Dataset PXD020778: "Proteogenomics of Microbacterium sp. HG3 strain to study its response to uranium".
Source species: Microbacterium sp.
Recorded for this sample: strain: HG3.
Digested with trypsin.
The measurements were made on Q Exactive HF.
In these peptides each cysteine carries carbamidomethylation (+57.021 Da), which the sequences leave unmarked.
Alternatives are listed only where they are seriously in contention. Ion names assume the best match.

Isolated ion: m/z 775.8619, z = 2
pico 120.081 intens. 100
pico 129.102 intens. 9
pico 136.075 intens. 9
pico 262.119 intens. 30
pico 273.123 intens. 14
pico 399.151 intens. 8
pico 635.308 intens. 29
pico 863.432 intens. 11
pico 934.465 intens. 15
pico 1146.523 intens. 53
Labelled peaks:
635.308: y6
863.432: y8 +DI
934.465: y9 +A
1146.523: y11 +PD
273.123: b2-H2O
262.119: internal FN
399.151: internal PDAD
120.081: Imm-F
Candidate: [+42.0106]-TFNPDADISGNTTR (0.70); else [+42.0106]-TFNPDADLSGNTTR (0.20)
I/L variants: identical fragment masses.
Measured neutral mass: 1549.709 Da